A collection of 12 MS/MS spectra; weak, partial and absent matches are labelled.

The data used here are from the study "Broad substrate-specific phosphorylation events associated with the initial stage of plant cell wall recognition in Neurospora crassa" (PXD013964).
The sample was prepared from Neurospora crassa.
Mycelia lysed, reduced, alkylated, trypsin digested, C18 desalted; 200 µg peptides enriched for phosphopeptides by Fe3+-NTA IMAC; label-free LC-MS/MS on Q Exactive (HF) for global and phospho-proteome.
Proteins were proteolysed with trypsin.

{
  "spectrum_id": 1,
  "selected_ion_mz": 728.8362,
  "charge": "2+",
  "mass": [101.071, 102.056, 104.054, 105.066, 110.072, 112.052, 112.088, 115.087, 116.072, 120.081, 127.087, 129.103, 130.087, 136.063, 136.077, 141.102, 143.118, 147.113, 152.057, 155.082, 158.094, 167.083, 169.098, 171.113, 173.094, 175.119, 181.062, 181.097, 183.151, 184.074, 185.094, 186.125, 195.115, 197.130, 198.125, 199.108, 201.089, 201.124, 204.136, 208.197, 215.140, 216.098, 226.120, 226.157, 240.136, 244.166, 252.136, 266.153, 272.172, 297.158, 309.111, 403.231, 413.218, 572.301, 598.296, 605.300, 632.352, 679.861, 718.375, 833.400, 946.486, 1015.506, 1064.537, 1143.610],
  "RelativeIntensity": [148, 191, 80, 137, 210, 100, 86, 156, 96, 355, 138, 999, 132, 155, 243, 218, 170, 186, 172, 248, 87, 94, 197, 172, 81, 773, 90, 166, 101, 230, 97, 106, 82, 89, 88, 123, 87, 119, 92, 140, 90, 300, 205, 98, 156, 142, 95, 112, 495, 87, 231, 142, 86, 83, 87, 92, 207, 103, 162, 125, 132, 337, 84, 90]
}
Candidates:
#1 SQKS[Phospho]IDLSDIDR [very high, 99%]
Explained intensity: 23%
Identified fragments: 101.071 = immonium Q, 112.088 = immonium R-NH3, 158.094 = y1-NH3, 175.119 = y1, 216.098 = b2, 403.231 = y3, 413.218 = b4-H3PO4, 572.301 = y10-H3PO4++, 718.375 = y6, 833.400 = y7, 946.486 = y8, 1015.506 = y9-H3PO4, 1143.610 = y10-H3PO4

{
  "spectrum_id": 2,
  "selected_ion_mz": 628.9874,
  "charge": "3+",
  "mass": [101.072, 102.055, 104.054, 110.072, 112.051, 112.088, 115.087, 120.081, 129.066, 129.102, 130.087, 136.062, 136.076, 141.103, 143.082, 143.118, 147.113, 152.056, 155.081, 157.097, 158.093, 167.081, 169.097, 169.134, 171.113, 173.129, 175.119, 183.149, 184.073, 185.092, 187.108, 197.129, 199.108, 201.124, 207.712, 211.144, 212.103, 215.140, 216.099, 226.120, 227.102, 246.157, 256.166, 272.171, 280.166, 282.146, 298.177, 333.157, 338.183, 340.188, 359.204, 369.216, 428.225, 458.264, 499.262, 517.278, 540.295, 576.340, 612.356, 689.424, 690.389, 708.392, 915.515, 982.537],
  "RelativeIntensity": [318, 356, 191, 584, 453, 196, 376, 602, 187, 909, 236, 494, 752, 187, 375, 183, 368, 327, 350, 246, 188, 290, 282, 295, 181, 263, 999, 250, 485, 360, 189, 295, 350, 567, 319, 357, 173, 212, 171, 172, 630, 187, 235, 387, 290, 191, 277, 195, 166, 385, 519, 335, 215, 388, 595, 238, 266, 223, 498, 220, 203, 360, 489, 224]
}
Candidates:
#1 SPLAPELPPSSVIAS[Phospho]PSR [very high, 99%]
Explained intensity: 30%
Identified fragments: 102.055 = immonium E, 112.088 = immonium R-NH3, 157.097 = a2, 158.093 = y1-NH3, 167.081 = b2-H2O, 175.119 = y1, 185.092 = b2, 280.166 = b3-H2O, 282.146 = PPS internal, 298.177 = b3, 340.188 = PEL internal, 359.204 = y3, 369.216 = b4, 428.225 = y4-H3PO4, 499.262 = y5-H3PO4, 540.295 = y11-H3PO4++, 690.389 = b7-H2O, 708.392 = b7, 982.537 = y10-H3PO4

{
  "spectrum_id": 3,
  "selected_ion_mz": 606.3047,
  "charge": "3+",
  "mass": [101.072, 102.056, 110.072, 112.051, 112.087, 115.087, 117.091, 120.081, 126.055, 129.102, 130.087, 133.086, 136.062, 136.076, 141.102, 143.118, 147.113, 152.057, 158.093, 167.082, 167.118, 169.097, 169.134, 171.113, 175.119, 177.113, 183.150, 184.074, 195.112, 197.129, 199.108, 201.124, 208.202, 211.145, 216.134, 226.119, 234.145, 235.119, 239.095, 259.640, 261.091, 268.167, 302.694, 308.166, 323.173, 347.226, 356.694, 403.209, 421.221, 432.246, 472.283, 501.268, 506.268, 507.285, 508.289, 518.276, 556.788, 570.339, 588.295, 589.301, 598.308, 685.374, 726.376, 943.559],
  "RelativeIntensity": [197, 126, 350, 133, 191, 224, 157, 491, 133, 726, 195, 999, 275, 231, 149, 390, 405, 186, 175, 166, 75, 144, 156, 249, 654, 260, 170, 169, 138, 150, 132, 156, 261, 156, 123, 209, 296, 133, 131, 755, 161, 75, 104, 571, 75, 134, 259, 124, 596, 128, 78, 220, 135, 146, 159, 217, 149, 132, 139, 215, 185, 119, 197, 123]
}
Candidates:
#1 HPSVPPPPLAPQS[Phospho]PTSK [very high, 99%]
Explained intensity: 37%
Identified fragments: 101.072 = immonium Q, 110.072 = immonium H, 129.102 = y1-H2O, 130.087 = y1-NH3, 147.113 = y1, 216.134 = y2-H2O, 234.145 = y2, 235.119 = b2, 259.640 = b5++, 308.166 = b6++, 356.694 = b7++, 403.209 = b4-H2O, 421.221 = b4, 432.246 = y4, 501.268 = y5-H3PO4, 518.276 = b5, 726.376 = y7-H3PO4

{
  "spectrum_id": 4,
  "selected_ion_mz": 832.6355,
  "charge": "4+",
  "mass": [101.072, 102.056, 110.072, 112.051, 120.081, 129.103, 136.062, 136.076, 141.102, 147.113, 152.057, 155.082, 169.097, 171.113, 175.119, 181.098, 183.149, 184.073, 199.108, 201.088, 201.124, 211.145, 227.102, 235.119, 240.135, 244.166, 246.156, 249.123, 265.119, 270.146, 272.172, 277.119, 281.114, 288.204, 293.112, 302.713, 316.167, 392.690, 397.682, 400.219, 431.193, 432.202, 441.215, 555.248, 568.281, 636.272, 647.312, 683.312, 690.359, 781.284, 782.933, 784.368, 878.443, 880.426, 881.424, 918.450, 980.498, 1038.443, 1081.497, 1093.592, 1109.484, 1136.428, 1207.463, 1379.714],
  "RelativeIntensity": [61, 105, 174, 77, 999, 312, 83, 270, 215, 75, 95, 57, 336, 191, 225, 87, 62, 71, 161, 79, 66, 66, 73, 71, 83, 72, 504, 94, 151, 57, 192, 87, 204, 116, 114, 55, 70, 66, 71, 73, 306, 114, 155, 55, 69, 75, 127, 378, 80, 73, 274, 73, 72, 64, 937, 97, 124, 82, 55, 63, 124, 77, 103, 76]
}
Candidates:
#1 DGDGRVT[Phospho]PEEAPTPAFDIGASALVPHGQTDAR [high, 90%]
Explained intensity: 66%
Identified fragments: 101.072 = immonium Q, 102.056 = immonium E, 110.072 = immonium H, 120.081 = immonium F, 141.102 = AP-CO internal, 169.097 = AP internal, 171.113 = IG internal, 175.119 = y1, 181.098 = y3++, 199.108 = PT internal, 201.088 = EA internal, 227.102 = PE internal, 235.119 = PH internal, 246.156 = y2, 270.146 = APT internal, 316.167 = PAF internal, 392.690 = y7++, 431.193 = PAFD internal, 441.215 = y8++, 555.248 = b11-H3PO4++, 636.272 = PHGQTD internal, 647.312 = y6, 683.312 = b7-H3PO4, 690.359 = y14++, 781.284 = b7, 784.368 = y7, 881.424 = y8, 980.498 = y9, 1038.443 = b10-H3PO4, 1093.592 = y10, 1109.484 = b11-H3PO4, 1136.428 = b10, 1207.463 = b11, 1379.714 = y14

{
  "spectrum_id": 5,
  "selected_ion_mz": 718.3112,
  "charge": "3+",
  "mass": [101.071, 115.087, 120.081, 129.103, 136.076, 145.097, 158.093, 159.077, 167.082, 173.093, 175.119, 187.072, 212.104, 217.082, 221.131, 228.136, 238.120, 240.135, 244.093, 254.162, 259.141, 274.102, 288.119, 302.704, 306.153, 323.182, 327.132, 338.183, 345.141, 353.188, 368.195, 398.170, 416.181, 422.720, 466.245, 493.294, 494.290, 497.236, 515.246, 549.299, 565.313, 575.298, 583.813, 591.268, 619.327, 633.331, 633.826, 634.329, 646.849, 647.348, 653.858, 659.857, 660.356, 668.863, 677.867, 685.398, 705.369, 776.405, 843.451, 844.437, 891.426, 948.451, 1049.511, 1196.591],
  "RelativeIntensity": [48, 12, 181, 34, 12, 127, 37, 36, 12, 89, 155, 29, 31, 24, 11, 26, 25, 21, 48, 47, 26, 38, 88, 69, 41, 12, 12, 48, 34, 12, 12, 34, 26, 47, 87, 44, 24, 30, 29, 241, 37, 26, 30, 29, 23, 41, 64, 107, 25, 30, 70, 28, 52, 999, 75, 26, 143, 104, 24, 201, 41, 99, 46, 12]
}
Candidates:
#1 TADAGVQTDFTGDAAS[Phospho]VQYR [very high, 98%]
Explained intensity: 41%
Identified fragments: 101.071 = immonium Q, 120.081 = immonium F, 136.076 = immonium Y, 145.097 = a2, 158.093 = y1-NH3, 173.093 = b2, 175.119 = y1, 228.136 = AGV internal, 244.093 = DAG internal, 274.102 = TGD internal, 288.119 = b3, 327.132 = QTD-H2O internal, 338.183 = y2, 345.141 = QTD internal, 353.188 = y6-H3PO4++, 398.170 = b5-H2O, 416.181 = b5, 466.245 = y3, 497.236 = b6-H2O, 515.246 = b6, 565.313 = y4, 634.329 = y5-H3PO4, 705.369 = y6-H3PO4, 776.405 = y7-H3PO4, 891.426 = y8-H3PO4, 948.451 = y9-H3PO4, 1049.511 = y10-H3PO4, 1196.591 = y11-H3PO4

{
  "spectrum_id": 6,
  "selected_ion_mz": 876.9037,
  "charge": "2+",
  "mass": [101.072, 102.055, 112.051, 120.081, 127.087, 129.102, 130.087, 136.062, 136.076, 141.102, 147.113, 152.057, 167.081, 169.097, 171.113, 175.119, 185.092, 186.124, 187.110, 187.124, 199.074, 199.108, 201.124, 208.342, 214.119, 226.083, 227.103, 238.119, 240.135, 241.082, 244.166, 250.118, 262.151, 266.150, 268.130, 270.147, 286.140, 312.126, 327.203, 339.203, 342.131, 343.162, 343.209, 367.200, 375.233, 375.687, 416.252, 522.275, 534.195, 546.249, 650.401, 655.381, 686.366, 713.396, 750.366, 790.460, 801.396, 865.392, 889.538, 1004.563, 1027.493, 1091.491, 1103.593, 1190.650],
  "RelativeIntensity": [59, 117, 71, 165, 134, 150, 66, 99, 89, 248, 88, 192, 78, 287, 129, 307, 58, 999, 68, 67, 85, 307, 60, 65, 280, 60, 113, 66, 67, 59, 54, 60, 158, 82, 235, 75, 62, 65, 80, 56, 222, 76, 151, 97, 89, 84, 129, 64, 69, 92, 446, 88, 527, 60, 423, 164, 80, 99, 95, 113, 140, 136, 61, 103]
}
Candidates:
#1 TPS[Phospho]VSVDVAS[Phospho]PPLPAR [low, 55%]
#2 TPSVS[Phospho]VDVAS[Phospho]PPLPAR [low, 40%]
Identified fragments, taking the likeliest candidate: 171.113 = a2, 175.119 = y1, 199.108 = b2, 268.130 = b3-H3PO4, 286.140 = DVA internal, 343.209 = y3, 367.200 = b4-H3PO4, 534.195 = b5-H2O, 650.401 = y6, 790.460 = y8-H3PO4, 889.538 = y9-H3PO4, 1004.563 = y10-H3PO4, 1190.650 = y12-H3PO4

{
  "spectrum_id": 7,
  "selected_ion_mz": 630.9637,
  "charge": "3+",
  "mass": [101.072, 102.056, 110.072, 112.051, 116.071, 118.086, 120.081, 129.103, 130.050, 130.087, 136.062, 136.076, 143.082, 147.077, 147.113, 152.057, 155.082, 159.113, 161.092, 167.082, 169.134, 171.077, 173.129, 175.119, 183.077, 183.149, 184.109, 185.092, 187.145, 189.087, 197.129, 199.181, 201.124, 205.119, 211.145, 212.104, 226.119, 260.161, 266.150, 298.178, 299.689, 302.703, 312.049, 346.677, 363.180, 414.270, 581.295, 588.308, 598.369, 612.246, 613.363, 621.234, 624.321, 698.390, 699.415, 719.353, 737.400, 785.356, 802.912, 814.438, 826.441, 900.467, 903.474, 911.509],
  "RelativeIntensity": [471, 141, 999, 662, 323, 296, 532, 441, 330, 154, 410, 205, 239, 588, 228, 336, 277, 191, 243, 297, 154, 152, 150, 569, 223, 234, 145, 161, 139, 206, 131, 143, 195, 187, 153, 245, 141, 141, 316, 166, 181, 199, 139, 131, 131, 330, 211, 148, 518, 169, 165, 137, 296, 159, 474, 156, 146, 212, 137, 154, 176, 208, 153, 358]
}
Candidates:
#1 STQDRQS[Phospho]PPDTPLNVR [high, 90%]
Explained intensity: 22%
Identified fragments: 101.072 = immonium Q, 161.092 = a2, 171.077 = b2-H2O, 175.119 = y1, 189.087 = b2, 299.689 = y5++, 598.369 = y5, 699.415 = y6, 785.356 = b7-H3PO4, 802.912 = y14-H3PO4++, 814.438 = y7, 911.509 = y8

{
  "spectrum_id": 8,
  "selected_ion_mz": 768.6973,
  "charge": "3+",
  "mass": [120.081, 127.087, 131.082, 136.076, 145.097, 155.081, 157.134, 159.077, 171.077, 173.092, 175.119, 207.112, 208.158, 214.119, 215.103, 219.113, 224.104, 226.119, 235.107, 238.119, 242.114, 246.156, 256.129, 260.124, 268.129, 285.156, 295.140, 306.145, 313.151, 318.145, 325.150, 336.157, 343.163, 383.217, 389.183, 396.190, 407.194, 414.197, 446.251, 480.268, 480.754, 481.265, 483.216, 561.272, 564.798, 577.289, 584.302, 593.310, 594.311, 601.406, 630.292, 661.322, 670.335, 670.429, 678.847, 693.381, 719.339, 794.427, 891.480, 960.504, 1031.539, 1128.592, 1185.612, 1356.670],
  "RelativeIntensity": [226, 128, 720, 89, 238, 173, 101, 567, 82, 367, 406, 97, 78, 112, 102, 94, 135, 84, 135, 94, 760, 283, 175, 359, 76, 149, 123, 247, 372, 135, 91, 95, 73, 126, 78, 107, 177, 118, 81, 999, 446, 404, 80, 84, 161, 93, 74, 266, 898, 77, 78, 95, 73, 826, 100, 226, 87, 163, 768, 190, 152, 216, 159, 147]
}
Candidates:
#1 SATATSFAIGNGPAS[Phospho]PTVNPHAR [very high, 99%]
Explained intensity: 77%
Identified fragments: 120.081 = immonium F, 127.087 = GP-CO internal, 131.082 = a2, 145.097 = AT-CO internal, 155.081 = GP internal, 159.077 = b2, 173.092 = AT internal, 175.119 = y1, 207.112 = SF-CO internal, 214.119 = VN internal, 219.113 = FA internal, 226.119 = GPA internal, 235.107 = SF internal, 242.114 = b3-H2O, 246.156 = y2, 260.124 = b3, 285.156 = IGN internal, 306.145 = SFA internal, 313.151 = b4-H2O, 318.145 = TSF-H2O internal, 336.157 = TSF internal, 383.217 = y3, 407.194 = ATSF internal, 414.197 = b5-H2O, 480.268 = y4, 480.754 = y9-H3PO4++, 564.798 = y11-H3PO4++, 577.289 = y5-NH3, 593.310 = y12-H3PO4++, 594.311 = y5, 678.847 = y14-H3PO4++, 693.381 = y6, 719.339 = b8-H2O, 794.427 = y7, 891.480 = y8, 960.504 = y9-H3PO4, 1031.539 = y10-H3PO4, 1128.592 = y11-H3PO4, 1185.612 = y12-H3PO4, 1356.670 = y14-H3PO4

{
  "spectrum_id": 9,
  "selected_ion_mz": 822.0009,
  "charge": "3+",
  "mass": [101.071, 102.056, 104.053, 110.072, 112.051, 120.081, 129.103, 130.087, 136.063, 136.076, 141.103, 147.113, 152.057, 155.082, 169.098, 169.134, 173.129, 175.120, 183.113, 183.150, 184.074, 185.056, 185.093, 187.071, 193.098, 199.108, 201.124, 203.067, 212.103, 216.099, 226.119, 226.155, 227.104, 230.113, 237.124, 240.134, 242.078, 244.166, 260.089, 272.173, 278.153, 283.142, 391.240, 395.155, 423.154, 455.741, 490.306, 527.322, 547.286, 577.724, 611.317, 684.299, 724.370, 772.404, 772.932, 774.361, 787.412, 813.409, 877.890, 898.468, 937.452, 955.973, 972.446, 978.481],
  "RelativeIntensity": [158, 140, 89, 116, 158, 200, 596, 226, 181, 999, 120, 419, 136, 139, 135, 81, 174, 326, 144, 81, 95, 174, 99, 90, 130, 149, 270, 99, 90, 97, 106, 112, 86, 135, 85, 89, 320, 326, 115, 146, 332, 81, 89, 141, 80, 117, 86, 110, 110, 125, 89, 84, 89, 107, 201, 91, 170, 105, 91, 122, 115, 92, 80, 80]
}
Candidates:
#1 DSGYATQPEGEGGS[Phospho]RDGDDVLMK [low, 60%]
#2 DSGYAT[Phospho]QPEGEGGSRDGDDVLMK [very low, 30%]
Identified fragments, taking the likeliest candidate: 101.071 = immonium Q, 102.056 = immonium E, 104.053 = immonium M, 129.103 = y1-H2O, 130.087 = y1-NH3, 136.076 = immonium Y, 147.113 = y1, 185.056 = b2-H2O, 203.067 = b2, 242.078 = b3-H2O, 260.089 = b3, 278.153 = y2, 391.240 = y3, 395.155 = a4, 423.154 = b4, 490.306 = y4, 972.446 = y19-H3PO4++

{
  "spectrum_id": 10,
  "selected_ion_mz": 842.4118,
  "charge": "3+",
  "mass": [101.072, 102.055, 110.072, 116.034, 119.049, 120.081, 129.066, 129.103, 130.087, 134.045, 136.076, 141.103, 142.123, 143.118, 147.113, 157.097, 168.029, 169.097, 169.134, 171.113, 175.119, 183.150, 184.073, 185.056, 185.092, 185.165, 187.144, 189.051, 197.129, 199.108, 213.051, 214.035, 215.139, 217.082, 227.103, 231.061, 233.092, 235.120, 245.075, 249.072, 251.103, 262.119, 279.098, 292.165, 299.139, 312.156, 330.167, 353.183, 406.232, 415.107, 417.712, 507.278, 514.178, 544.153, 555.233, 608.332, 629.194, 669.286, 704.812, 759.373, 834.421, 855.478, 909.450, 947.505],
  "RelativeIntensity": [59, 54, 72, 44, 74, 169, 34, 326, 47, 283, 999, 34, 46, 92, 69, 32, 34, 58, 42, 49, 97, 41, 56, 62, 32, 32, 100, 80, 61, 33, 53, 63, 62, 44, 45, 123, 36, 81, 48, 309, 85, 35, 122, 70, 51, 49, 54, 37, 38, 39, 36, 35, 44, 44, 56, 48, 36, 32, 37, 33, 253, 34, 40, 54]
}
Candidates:
#1 LTDYKSS[Phospho]PHVEAAVIPETTSTAK [low, 60%]
#2 LTDY[Phospho]KSSPHVEAAVIPETTSTAK [very low, 30%]
#3 LTDYKS[Phospho]SPHVEAAVIPETTSTAK [very low, 5%]
Identified fragments, taking the likeliest candidate: 102.055 = immonium E, 110.072 = immonium H, 129.103 = y1-H2O, 130.087 = y1-NH3, 136.076 = immonium Y, 147.113 = y1, 187.144 = a2, 197.129 = b2-H2O, 215.139 = b2, 312.156 = b3-H2O, 330.167 = b3, 406.232 = y4, 417.712 = y8++, 507.278 = y5, 555.233 = b9++, 608.332 = y6, 669.286 = b11++, 704.812 = b12++, 834.421 = y8, 947.505 = y9

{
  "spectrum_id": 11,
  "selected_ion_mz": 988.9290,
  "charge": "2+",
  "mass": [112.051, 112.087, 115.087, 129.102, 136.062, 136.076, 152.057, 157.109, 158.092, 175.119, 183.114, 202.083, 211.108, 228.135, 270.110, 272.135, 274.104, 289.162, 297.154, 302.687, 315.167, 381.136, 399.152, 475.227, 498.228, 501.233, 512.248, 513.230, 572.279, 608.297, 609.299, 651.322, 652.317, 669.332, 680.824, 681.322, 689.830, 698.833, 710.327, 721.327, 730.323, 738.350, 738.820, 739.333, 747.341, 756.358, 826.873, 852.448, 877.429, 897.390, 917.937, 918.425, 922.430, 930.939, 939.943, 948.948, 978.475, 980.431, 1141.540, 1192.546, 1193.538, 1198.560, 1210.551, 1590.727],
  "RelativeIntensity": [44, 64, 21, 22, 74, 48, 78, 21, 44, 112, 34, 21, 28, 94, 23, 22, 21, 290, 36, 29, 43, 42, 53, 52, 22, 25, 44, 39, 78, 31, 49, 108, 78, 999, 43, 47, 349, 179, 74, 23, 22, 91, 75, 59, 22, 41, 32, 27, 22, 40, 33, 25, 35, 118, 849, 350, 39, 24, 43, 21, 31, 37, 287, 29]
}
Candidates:
#1 LNSADYGYTRS[Phospho]PPGEGGR [very high, 98%]
Explained intensity: 66%
Identified fragments: 112.087 = immonium R-NH3, 136.076 = immonium Y, 157.109 = y1-H2O, 158.092 = y1-NH3, 175.119 = y1, 202.083 = NS internal, 211.108 = b2-NH3, 228.135 = b2, 272.135 = y3-NH3, 274.104 = SAD internal, 289.162 = y3, 297.154 = b3-H2O, 315.167 = b3, 475.227 = y5, 501.233 = b5, 572.279 = y6, 608.297 = y12-H3PO4++, 651.322 = y7-H2O, 669.332 = y7, 689.830 = y13-H3PO4++, 738.350 = y8-H3PO4, 738.820 = y13++, 747.341 = y14-H3PO4++, 939.943 = p-H3PO4++, 1141.540 = b10, 1210.551 = b11-H3PO4, 1590.727 = b15-H3PO4

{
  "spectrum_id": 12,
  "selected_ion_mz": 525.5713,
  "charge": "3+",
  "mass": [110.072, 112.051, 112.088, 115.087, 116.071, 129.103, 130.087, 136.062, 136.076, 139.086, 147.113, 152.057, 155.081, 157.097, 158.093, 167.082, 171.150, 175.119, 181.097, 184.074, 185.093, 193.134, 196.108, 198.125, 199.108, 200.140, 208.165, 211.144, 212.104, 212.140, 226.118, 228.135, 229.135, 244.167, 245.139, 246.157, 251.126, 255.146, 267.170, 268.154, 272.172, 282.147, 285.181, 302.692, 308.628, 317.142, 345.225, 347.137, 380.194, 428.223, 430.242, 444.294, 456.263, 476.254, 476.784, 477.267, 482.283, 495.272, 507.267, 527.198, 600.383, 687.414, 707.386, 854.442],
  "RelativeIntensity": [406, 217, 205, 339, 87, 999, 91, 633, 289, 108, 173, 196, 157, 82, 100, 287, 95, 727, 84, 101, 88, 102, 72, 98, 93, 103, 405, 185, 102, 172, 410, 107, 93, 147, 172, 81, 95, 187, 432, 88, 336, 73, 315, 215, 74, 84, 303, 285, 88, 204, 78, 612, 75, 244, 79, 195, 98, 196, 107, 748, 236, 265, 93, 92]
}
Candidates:
#1 KAS[Phospho]QS[Phospho]PESGVVVAR [high, 95%]
Explained intensity: 20%
Identified fragments: 112.088 = immonium R-NH3, 158.093 = y1-NH3, 175.119 = y1, 184.074 = b3++, 200.140 = b2, 246.157 = y2, 345.225 = y3, 444.294 = y4, 600.383 = y6, 687.414 = y7